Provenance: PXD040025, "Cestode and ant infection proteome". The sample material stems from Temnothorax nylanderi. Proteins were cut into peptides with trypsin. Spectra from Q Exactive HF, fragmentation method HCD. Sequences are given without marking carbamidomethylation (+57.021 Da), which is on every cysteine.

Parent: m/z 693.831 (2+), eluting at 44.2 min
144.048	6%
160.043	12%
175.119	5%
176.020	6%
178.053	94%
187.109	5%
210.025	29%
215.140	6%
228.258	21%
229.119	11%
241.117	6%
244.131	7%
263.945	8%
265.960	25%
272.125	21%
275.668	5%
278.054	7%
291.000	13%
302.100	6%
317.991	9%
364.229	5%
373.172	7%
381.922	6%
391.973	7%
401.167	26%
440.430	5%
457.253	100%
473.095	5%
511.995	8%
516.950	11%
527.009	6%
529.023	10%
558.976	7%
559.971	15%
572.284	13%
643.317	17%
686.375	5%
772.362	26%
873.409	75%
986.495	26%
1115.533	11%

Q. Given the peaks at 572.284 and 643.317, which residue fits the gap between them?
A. Gap of 71.033 observed, consistent with residue mass 71.037 for alanine (A).

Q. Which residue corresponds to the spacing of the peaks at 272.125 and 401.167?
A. The two peaks differ by 129.042; this matches glutamate (E), residue mass 129.043.

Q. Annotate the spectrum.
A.
mz,ion
175.119,y1
457.253,y4
572.284,y5
643.317,y6
772.362,y7
873.409,y8
986.495,y9
1115.533,y10
272.125,b3
401.167,b4
244.131,a3
373.172,a4
215.140,int. IT
229.119,int. VE

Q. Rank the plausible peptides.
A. GDVEITEADPQGR (prob. 0.99)

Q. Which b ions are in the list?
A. b3 and b4.

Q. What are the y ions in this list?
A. y1, y4, y5, y6, y7, y8, y9 and y10.

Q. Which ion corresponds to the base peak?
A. The ion y4 gives the peak at m/z 457.253; it corresponds to the last 4 residues (PQGR), charge 1+.